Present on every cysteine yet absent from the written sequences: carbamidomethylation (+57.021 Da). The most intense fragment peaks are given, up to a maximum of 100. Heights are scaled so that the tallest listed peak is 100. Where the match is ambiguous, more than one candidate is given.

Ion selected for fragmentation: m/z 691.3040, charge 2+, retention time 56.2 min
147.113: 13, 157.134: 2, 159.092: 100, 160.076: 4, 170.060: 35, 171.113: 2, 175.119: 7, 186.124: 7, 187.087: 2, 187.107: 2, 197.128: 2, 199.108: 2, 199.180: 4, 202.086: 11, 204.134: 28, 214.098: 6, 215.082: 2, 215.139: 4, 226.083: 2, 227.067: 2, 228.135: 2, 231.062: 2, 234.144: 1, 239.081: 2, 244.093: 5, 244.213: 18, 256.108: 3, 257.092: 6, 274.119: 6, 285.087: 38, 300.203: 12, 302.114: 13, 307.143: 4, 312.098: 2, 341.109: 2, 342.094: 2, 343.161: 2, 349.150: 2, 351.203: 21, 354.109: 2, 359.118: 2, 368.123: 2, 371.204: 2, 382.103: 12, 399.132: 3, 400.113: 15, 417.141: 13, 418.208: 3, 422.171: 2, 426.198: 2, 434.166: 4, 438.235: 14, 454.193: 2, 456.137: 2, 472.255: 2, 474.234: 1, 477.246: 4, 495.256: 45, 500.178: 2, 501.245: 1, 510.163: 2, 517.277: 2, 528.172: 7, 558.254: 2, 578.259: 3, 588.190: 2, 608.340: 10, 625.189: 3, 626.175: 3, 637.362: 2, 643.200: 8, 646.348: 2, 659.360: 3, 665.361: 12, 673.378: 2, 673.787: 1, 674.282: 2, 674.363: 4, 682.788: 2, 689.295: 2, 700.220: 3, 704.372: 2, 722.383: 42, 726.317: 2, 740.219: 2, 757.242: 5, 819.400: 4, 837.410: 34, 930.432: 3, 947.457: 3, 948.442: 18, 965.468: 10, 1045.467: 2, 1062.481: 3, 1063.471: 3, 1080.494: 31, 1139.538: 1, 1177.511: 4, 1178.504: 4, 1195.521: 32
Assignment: WDDQDGGIGSFGK
Chance of being right: 99%
Precursor mass error: -0.8 ppm
Intensity explained: 66%
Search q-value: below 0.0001
Residues whose order the peaks leave open: none
Fragment annotation:
* 147.113 = y1+
* 159.092 = imm. W
* 171.113 = int. GI
* 186.124 = y2-H2O+
* 187.107 = y2-NH3+
* 204.134 = y2+
* 228.135 = int. GGI
* 231.062 = int. DD
* 244.093 = int. DQ
* 274.119 = a2+
* 302.114 = b2+
* 343.161 = int. DGGI
* 349.150 = int. GSFG
* 351.203 = y3+
* 359.118 = int. DDQ
* 399.132 = b3-H2O+
* 417.141 = b3+
* 438.235 = y4+
* 474.234 = y10-H2O++
* 477.246 = y5-H2O+
* 495.256 = y5+
* 528.172 = b4-NH3+
* 608.340 = y6+
* 643.200 = b5-NH3+
* 665.361 = y7+
* 682.788 = precursor-NH3++
* 700.220 = b6-NH3+
* 704.372 = y8-H2O+
* 722.383 = y8+
* 757.242 = b7-NH3+
* 819.400 = y9-H2O+
* 837.410 = y9+
* 947.457 = y10-H2O+
* 948.442 = y10-NH3+
* 965.468 = y10+
* 1062.481 = y11-H2O+
* 1063.471 = y11-NH3+
* 1080.494 = y11+
* 1177.511 = y12-H2O+
* 1178.504 = y12-NH3+
* 1195.521 = y12+

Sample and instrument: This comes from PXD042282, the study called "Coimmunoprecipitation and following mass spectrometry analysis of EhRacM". The specimen is from Entamoeba histolytica HM-1:IMSS. Peptides were generated by digestion with trypsin. Tandem mass spectra were obtained on Orbitrap Fusion Lumos.